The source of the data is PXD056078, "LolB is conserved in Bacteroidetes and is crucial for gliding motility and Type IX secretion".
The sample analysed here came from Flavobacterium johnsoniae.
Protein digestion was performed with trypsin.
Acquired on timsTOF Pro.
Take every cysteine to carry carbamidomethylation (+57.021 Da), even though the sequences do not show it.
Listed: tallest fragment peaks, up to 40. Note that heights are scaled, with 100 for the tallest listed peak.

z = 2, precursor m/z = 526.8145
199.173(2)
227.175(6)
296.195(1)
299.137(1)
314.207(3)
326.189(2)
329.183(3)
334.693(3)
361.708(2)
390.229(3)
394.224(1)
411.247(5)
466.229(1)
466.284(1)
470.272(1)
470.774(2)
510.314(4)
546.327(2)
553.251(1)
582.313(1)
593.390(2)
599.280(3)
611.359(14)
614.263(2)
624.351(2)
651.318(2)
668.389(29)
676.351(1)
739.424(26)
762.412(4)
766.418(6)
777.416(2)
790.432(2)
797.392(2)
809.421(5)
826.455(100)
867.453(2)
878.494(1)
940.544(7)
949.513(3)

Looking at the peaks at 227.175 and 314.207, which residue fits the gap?
The step is 87.032; serine (S) has residue mass 87.032 and matches it.

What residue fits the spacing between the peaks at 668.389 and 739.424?
The distance between the peaks is 71.035, which fits the residue mass of alanine (A), 71.037.

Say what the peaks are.
411.247 y3 +HVR; 510.314 y4 +V; 611.359 y5 +T; 668.389 y6 +G; 334.693 y6²⁺; 739.424 y7 +A; 826.455 y8 +S; 470.272 y9²⁺ +I; 227.175 b2 +LI; 314.207 b3 +S; 390.229 b8²⁺; 878.494 b9 +V; 394.224 y3-NH3; 361.708 y7-NH3²⁺; 809.421 y8-NH3; 296.195 b3-H2O; 329.183 ISAG internal

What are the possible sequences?
LISAGTVHVR (confidence 0.99)

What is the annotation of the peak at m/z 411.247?
m/z 411.247 is y3: the last 3 residues (HVR), charge 1+.

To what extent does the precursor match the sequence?
Theoretical m/z 526.8142; mass error +0.6 ppm.

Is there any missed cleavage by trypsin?
Count: 0.